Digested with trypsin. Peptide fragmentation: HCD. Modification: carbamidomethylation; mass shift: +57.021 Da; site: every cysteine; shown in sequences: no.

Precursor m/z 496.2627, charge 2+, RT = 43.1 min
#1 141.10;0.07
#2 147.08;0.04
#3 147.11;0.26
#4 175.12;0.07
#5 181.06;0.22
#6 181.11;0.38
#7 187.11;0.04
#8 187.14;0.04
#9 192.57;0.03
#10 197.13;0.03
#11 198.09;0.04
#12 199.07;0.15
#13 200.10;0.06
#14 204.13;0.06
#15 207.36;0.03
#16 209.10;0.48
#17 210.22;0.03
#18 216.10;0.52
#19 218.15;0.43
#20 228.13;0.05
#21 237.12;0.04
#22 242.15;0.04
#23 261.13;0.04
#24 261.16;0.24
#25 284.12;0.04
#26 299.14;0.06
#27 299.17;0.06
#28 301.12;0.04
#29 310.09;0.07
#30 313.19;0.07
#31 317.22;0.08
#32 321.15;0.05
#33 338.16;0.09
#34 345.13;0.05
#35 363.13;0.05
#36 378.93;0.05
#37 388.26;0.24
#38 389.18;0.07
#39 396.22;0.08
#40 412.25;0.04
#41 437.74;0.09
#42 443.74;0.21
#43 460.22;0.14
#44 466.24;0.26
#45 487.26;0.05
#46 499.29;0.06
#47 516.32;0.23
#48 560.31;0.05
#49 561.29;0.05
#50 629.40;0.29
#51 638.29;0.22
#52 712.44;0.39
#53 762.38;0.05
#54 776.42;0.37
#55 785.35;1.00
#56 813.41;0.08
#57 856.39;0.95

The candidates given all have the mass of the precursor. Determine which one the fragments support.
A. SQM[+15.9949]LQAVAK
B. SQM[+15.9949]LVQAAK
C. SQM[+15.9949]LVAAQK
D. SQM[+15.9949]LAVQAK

SQM[+15.9949]LQAVAK, listed as A.

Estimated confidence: probable, 90%
Fragment matches: 147.11 y1 | 218.15 y2 | 317.22 y3 | 388.26 y4 | 516.32 y5 | 629.40 y6 | 776.42 y7 | 216.10 b2 | 363.13 b3 | 499.29 y5-17 | 712.44 y7-64 | 198.09 b2-18 | 199.07 b2-17 | 299.14 b3-64 | 345.13 b3-18 | 487.26 p-18(2+) | 242.15 internal AVA | 299.17 internal QAV | 313.19 internal LQA | 389.18 internal QM[+15.9949]L | 412.25 internal LQAV | 460.22 internal M[+15.9949]LQA
Likely interfering peptide: HAFGDQYR (2+, m/z 497.23): 175.12 y1 | 209.10 b2 | 466.24 y3 | 638.29 y5 | 785.35 y6 | 856.39 y7